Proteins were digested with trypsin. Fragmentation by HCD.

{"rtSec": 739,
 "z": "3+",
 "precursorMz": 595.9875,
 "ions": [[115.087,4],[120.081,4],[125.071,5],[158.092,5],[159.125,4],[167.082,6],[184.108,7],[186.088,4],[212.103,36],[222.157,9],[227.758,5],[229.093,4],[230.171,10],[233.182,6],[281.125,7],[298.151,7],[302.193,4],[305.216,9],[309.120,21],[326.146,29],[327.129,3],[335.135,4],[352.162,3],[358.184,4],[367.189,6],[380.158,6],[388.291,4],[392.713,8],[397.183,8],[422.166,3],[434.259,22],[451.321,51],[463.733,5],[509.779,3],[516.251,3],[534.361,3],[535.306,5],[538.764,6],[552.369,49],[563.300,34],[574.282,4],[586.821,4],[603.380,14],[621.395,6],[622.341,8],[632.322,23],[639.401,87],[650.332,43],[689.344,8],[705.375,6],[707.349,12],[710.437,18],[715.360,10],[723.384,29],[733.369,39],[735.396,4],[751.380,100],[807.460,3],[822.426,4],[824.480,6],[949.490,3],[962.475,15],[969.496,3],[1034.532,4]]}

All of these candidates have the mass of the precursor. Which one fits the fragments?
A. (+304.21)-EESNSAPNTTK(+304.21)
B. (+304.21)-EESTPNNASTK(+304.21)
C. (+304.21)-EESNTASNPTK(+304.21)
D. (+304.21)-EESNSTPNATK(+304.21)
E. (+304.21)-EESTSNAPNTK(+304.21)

B, (+304.21)-EESTPNNASTK(+304.21). The number of matched b and y ions is 5 for A, 10 for B, 5 for C, 5 for D and 6 for E.

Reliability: almost certain
Peak annotations: 751.380 b_4, 639.401 y_3, 451.321 y_1, 552.369 y_2, 650.332 b_3, 733.369 b_4-H2O, 212.103 internal PN, 563.300 b_2, 326.146 internal PNN, 723.384 a_4, 632.322 b_3-H2O, 434.259 b_1, 710.437 y_4, 962.475 b_6, 305.216 intact tag, 397.183 internal PNNA, 622.341 a_3, 184.108 internal PN-CO, 621.395 y_3-H2O, 824.480 y_5, 535.306 a_2, 158.092 internal NA-CO, 229.093 internal NN, 186.088 internal NA, 807.460 y_5-NH3, 509.779 y_7-NH3 2+, 534.361 y_2-H2O